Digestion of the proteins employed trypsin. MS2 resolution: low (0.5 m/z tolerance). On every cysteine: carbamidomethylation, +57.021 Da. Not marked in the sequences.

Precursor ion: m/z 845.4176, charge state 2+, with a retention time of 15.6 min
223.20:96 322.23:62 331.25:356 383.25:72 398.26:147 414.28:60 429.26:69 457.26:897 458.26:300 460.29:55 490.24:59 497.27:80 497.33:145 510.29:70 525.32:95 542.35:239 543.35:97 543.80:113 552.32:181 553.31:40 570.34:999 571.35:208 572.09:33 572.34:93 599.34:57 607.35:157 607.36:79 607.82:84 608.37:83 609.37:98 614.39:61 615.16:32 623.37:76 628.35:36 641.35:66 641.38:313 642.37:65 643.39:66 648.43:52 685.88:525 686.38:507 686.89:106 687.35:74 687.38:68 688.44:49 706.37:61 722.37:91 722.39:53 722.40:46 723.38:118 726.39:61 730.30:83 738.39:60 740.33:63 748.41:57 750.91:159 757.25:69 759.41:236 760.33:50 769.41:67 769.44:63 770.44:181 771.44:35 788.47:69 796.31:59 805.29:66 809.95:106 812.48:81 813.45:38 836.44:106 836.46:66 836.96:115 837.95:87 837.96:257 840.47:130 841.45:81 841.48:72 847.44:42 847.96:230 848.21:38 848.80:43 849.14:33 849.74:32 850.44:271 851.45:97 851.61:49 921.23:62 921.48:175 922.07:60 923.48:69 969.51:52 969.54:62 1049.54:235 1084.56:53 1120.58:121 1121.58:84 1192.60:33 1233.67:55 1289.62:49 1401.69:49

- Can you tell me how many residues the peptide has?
  Residues: 15.

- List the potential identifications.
  1. ATFHLAQAQDFEGVR (99%)

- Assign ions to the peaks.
  331.25 -> y3; 460.29 -> y4; 607.35 -> y5; 722.37 -> y6; 850.44 -> y7; 921.48 -> y8; 1049.54 -> y9; 525.32 -> y9²⁺; 1120.58 -> y10; 1233.67 -> y11; 685.88 -> y12²⁺; 759.41 -> y13²⁺; 809.95 -> y14²⁺; 457.26 -> b4; 570.34 -> b5; 641.38 -> b6; 769.41 -> b7; 840.47 -> b8; 552.32 -> b5-H2O; 623.37 -> b6-H2O; 429.26 -> a4; 542.35 -> a5; 812.48 -> a8; 836.44 -> precursor-H2O²⁺; 458.26 -> b4 M+1; 571.35 -> b5 M+1; 642.37 -> b6 M+1; 841.45 -> b8 M+1; 851.45 -> y7 M+1; 1121.58 -> y10 M+1

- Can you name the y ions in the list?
  y3, y4, y5, y6, y7, y8, y9, y10, y11, y12, y13 and y14.

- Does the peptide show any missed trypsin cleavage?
  Missed cleavages: none.

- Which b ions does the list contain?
  b4, b5, b6, b7 and b8.